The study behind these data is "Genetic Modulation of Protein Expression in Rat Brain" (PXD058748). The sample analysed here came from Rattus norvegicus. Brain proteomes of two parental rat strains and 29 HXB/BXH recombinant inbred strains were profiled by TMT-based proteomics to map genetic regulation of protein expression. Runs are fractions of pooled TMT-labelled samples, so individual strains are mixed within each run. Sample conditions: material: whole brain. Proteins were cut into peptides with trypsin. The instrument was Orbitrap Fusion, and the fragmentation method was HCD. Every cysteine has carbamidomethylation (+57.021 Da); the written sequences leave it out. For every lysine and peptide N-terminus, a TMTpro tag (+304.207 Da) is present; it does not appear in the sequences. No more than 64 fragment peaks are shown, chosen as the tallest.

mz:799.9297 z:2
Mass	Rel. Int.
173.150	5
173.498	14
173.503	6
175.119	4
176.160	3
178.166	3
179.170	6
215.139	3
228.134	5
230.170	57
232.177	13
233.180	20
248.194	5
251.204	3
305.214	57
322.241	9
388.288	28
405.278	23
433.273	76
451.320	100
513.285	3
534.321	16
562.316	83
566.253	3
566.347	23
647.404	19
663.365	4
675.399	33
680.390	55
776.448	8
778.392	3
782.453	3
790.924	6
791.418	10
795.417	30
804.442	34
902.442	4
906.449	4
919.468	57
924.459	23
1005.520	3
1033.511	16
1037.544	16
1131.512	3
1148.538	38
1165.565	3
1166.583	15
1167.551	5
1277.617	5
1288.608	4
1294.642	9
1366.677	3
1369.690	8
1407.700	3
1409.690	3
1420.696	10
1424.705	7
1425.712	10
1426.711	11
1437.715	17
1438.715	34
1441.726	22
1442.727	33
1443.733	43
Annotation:
y1 +K: 451.32
y2 +D: 566.35
y3 +N: 680.39
y4 +D: 795.42
y5 +E: 924.46
y6 +L: 1037.54
y7 +E: 1166.58
b1 +Q: 433.27
b2 +E: 562.32
b3 +L: 675.40
b4 +E: 804.44
b5 +D: 919.47
b6 +N: 1033.51
b7 +D: 1148.54
y3-NH3: 663.37
y4-NH3: 778.39
y5-H2O: 906.45
b5-NH3: 902.44
b7-NH3: 1131.51
a1: 405.28
a2: 534.32
a3: 647.40
a4: 776.45
a6: 1005.52
parent-H2O++: 790.92
parent-NH3++: 791.42
cleaved tag: 305.21
Rank 1: QELEDNDK
Estimated confidence: 99%
Mods: only the fixed ones; Calculated mass: 1597.8445 Da; Precursor mass error: +0.2 ppm; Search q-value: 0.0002; Measured neutral mass: 1597.845 Da; Order not fixed by the main ion series: none